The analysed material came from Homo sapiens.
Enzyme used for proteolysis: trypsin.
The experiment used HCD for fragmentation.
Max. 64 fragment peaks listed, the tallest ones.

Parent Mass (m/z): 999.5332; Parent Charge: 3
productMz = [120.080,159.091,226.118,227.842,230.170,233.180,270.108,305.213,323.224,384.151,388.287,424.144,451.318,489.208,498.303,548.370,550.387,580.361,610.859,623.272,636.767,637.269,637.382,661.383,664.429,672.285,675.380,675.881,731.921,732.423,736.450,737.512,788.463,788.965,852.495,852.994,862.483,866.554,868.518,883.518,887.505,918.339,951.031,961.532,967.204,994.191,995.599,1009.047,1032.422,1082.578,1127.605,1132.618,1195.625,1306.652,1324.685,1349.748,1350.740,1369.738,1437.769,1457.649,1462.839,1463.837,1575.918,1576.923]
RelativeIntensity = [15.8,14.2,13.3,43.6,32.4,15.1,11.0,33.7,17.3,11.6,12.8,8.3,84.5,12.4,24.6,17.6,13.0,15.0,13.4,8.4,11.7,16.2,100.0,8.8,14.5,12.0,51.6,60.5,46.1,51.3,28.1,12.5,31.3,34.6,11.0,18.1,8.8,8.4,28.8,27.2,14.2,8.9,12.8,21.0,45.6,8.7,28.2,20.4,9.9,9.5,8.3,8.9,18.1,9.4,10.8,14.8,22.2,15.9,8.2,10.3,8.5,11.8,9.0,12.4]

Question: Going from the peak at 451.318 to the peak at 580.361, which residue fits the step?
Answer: Subtraction gives 129.043, which matches the residue mass of glutamate (E) (129.043).

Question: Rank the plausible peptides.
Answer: {"(+304.21)-K(+304.21)EEPQELLQS(+79.97)QDFVGEK(+304.21)": 0.99}

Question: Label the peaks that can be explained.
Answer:
451.318,y1
580.361,y2
637.382,y3
736.450,y4
883.518,y5
737.512,b1
866.554,b2
995.599,b3
498.303,b3++
610.859,b5++
1349.748,b6
675.380,b6++
1462.839,b7
731.921,b7++
1575.918,b8
788.463,b8++
852.495,b9++
1195.625,y8-H3PO4
951.031,b11-H3PO4++
226.118,internal PQ
120.080,Imm-F
305.213,tag ion
675.881,b6++ isotope
732.423,b7++ isotope
788.965,b8++ isotope
852.994,b9++ isotope
1350.740,b6 isotope
1463.837,b7 isotope
1576.923,b8 isotope

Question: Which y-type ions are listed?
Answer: y1, y2, y3, y4 and y5.

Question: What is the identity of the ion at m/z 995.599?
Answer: m/z 995.599 is b3: the first 3 residues (KEE), charge 1+.

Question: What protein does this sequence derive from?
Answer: Arginyl-tRNA--protein transferase 1 (ATE1, O95260), residues 160 to 176.

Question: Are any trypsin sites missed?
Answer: Missed after K1; count 1.